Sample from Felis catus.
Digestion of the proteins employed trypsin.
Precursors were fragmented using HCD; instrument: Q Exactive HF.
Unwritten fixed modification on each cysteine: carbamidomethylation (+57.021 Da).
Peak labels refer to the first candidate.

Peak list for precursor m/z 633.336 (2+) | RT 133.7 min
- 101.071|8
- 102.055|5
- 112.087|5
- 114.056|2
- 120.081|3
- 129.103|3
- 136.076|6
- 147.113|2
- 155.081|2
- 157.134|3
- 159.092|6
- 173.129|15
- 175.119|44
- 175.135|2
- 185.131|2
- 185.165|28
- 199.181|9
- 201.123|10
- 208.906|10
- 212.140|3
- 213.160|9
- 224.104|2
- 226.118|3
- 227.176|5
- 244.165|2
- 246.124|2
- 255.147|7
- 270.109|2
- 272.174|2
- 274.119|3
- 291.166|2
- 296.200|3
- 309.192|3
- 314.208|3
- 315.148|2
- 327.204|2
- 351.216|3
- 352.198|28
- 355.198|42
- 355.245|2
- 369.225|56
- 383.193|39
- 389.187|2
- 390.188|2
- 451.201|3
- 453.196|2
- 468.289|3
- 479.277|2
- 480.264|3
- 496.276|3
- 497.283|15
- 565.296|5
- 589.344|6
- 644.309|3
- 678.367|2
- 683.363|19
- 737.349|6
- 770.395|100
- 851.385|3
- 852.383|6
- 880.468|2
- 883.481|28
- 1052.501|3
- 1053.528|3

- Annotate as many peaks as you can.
  175.119 (y1+ +R), 272.174 (y2+ +P), 369.225 (y3+ +P), 497.283 (y4+ +Q), 683.363 (y5+ +W), 770.395 (y6+ +S), 883.481 (y7+ +I), 270.109 (b3+ +(pyro)-QSA), 383.193 (b4+ +L), 496.276 (b5+ +I), 255.147 (y2-NH3+), 351.216 (y3-H2O+), 352.198 (y3-NH3+), 479.277 (y4-H2O+), 565.296 (b6-H2O+), 355.198 (a4+), 157.134 (int(AL-CO)), 173.129 (int(IS-CO)), 185.131 (int(AL)), 199.181 (int(LI-CO)), 201.123 (int(IS)), 226.118 (int(QP)), 227.176 (int(LI)), 246.124 (int(SW-CO)), 274.119 (int(SW)), 296.200 (int(LIS-H2O)), 314.208 (int(LIS)), 315.148 (int(WQ)), 101.071 (Imm-Q), 112.087 (Imm-R-NH3), 159.092 (Imm-W)

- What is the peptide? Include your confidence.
  (pyro)-QSALISWQPPR
Conf.: 0.99
Runners-up: none in contention

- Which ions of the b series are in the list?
  b3, b4 and b5.

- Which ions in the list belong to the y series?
  y1, y2, y3, y4, y5, y6 and y7.

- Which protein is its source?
  Tenascin R (TNR, A0ABI7WG18), residues 1055 to 1065.

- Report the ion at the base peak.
  m/z 770.395 is labelled y6+, which refers to the last 6 residues (SWQPPR), charge 1+.